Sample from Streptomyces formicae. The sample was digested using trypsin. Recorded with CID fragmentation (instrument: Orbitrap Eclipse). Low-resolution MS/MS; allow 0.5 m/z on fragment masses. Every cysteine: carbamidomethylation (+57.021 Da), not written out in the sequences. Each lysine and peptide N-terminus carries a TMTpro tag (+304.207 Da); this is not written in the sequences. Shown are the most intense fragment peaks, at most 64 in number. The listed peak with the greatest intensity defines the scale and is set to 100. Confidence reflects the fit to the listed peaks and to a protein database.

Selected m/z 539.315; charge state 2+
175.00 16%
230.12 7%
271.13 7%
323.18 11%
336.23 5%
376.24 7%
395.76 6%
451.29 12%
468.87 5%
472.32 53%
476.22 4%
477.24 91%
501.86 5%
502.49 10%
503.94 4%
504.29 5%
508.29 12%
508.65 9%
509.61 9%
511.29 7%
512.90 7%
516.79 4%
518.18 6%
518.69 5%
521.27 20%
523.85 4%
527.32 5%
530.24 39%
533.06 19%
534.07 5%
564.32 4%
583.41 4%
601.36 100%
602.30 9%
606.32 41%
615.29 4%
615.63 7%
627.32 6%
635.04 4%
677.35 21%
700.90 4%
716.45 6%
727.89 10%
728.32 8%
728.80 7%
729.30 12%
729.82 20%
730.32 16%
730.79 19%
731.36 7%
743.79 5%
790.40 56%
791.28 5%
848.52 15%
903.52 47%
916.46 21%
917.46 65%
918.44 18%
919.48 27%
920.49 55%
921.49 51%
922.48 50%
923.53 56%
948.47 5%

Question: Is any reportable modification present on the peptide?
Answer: Modifications to report: none.

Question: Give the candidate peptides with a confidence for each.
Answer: GDEALLR
P(correct): 99%
Runners-up: -

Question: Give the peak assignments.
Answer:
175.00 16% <y1>
230.12 7% <unknown>
271.13 7% <y2-NH3>
323.18 11% <unknown>
336.23 5% <unknown>
376.24 7% <unknown>
395.76 6% <unknown>
451.29 12% <unknown>
468.87 5% <unknown>
472.32 53% <y4>
476.22 4% <unknown>
477.24 91% <b2>
501.86 5% <unknown>
502.49 10% <unknown>
503.94 4% <unknown>
504.29 5% <unknown>
508.29 12% <unknown>
508.65 9% <unknown>
509.61 9% <unknown>
511.29 7% <unknown>
512.90 7% <unknown>
516.79 4% <unknown>
518.18 6% <unknown>
518.69 5% <unknown>
521.27 20% <unknown>
523.85 4% <unknown>
527.32 5% <unknown>
530.24 39% <p-H2O^2>
533.06 19% <unknown>
534.07 5% <unknown>
564.32 4% <unknown>
583.41 4% <y5-H2O>
601.36 100% <y5>
602.30 9% <y5+i>
606.32 41% <b3>
615.29 4% <unknown>
615.63 7% <unknown>
627.32 6% <unknown>
635.04 4% <unknown>
677.35 21% <b4>
700.90 4% <unknown>
716.45 6% <y6>
727.89 10% <unknown>
728.32 8% <unknown>
728.80 7% <unknown>
729.30 12% <unknown>
729.82 20% <unknown>
730.32 16% <unknown>
730.79 19% <unknown>
731.36 7% <unknown>
743.79 5% <unknown>
790.40 56% <b5>
791.28 5% <b5+i>
848.52 15% <unknown>
903.52 47% <b6>
916.46 21% <unknown>
917.46 65% <unknown>
918.44 18% <unknown>
919.48 27% <unknown>
920.49 55% <unknown>
921.49 51% <unknown>
922.48 50% <unknown>
923.53 56% <unknown>
948.47 5% <unknown>

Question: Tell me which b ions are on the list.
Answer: b2, b3, b4, b5 and b6.

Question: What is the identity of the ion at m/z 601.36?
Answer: The ion observed at m/z 601.36 is y5. It represents the last 5 residues (EALLR), charge 1+.